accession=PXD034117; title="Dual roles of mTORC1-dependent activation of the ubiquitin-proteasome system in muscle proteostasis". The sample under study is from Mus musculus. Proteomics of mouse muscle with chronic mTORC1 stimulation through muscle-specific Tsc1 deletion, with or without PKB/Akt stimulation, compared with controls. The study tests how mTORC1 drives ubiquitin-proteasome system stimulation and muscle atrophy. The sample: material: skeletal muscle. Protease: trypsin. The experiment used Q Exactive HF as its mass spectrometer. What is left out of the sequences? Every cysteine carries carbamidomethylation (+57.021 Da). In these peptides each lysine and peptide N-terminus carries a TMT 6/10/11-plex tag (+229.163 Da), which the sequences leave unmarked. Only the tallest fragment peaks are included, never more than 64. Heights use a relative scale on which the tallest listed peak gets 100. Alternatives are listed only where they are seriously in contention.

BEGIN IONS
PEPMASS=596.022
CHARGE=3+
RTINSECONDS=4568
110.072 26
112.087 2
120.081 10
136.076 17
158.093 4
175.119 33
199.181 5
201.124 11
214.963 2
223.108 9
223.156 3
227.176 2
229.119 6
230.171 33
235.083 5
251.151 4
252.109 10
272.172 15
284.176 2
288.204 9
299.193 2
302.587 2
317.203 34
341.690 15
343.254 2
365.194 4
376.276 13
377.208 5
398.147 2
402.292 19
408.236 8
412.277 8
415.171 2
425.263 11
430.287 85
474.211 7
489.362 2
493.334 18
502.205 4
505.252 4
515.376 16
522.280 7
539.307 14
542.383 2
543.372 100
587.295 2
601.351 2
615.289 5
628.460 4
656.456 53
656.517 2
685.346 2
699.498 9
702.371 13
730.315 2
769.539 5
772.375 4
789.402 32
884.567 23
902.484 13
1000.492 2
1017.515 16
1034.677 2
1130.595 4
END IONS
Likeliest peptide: SLILLDLSYNHLR
Assignment confidence: 99%
Molecular formula: C79[13C]4H137N20[15N]O22 | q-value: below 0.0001 | Organism: Mus musculus | Precursor neutral mass: 1785.044 Da
Assignments: b3 = 543.37 | b2 = 430.29 | b4 = 656.46 | b1 = 317.20 | cleaved tag = 230.17 | y1 = 175.12 | y6 = 789.40 | immonium H = 110.07 | b6 = 884.57 | a2 = 402.29 | immonium Y = 136.08 | a3 = 515.38 | y8 = 1017.52 | y4 = 539.31 | y5 = 702.37 | y7 = 902.48 | y3 = 425.26 | int. LS = 201.12 | int. NH = 252.11 | y2 = 288.20 | y3-NH3 = 408.24 | b2-H2O = 412.28 | y4-NH3 = 522.28 | int. LD = 229.12 | int. LI-CO = 199.18 | b5 = 769.54 | int. NHL = 365.19 | int. SYNH = 502.21 | int. HL = 251.15 | y1-NH3 = 158.09 | y6-NH3 = 772.38 | a4 = 628.46 | y9 = 1130.60 | int. HL-CO = 223.16 | y8-NH3 = 1000.49 | int. LI = 227.18 | y5-NH3 = 685.35 | int. YNH = 415.17 | immonium R-NH3 = 112.09